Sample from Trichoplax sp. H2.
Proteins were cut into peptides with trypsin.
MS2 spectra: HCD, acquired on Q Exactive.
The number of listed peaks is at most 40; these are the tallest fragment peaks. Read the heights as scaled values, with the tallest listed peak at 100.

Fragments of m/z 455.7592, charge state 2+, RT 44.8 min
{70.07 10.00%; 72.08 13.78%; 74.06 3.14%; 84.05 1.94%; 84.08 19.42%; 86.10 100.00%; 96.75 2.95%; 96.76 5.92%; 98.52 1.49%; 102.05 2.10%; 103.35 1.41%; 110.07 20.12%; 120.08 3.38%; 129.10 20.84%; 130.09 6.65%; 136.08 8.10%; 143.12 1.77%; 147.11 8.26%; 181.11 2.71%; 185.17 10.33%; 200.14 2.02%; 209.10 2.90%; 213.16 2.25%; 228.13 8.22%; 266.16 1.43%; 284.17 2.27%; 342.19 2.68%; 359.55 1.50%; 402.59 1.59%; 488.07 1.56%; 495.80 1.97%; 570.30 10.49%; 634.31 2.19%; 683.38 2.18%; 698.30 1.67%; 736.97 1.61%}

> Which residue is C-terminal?
The residue is lysine (K).

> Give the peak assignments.
immonium T: 74.06
immonium K-17: 84.08
immonium L/I: 86.10
immonium H: 110.07
y1-18: 129.10
y1-17: 130.09
y1: 147.11
int(AH-28): 181.11
a3: 200.14
int(AH): 209.10
b3: 228.13
y2-18: 266.16
y2: 284.17
y6^2+: 342.19
y5: 570.30
y6: 683.38

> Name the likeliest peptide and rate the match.
GGILTNAHK [98%]

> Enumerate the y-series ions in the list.
y1, y2, y5 and y6.

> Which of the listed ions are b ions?
b3.